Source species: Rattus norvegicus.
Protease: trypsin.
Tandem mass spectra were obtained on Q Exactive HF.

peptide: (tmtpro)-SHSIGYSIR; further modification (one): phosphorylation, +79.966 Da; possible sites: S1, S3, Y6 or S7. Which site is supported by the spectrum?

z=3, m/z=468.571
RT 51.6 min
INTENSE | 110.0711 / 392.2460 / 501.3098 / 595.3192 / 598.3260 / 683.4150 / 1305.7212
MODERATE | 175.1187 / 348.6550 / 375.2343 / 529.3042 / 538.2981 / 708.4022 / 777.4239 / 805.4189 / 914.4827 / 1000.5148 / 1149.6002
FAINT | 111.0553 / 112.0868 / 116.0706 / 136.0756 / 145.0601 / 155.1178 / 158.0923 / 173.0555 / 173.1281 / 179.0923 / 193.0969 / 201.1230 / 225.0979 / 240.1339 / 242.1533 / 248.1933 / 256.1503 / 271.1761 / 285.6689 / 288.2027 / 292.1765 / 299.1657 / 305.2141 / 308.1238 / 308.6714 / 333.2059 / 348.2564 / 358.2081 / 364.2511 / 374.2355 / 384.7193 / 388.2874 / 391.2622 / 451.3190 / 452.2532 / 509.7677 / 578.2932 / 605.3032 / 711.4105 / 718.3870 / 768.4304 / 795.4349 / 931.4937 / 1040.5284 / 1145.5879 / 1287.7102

On the basis of b1 at 392.2460 and b2 at 529.3042, the site that fits is S3, not S1. Modification at S3 explains y4 at 538.2981, y5 at 595.3192 and y6 at 708.4022; modification at Y6 does not. ion(s): y4 at 538.2981, y5 at 595.3192 and y6 at 708.4022 | fits: S3 | does not fit: S7. With the modification at S3, the peptide reads (tmtpro)-SHS(ph)IGYSIR.

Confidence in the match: almost certain, 99%
Peak annotations: 110.07: immonium H, 112.09: immonium R-NH3, 136.08: immonium Y, 158.09: y1-NH3, 173.13: int SI-CO, 175.12: y1, 201.12: int SI, 256.15: b2-H2O++, 271.18: y2-NH3, 288.20: y2, 305.21: whole tag, 308.12: int GYS, 348.66: b3++, 358.21: y3-NH3, 364.25: a1, 375.23: y3, 384.72: b5-H3PO4++, 392.25: b1, 501.31: a2, 509.77: b7-H3PO4++, 529.30: b2, 538.30: y4, 578.29: y5-NH3, 595.32: y5, 598.33: b3-H3PO4, 708.40: y6, 711.41: b4-H3PO4, 768.43: b5-H3PO4, 777.42: y7-H3PO4, 914.48: y8-H3PO4, 931.49: b6-H3PO4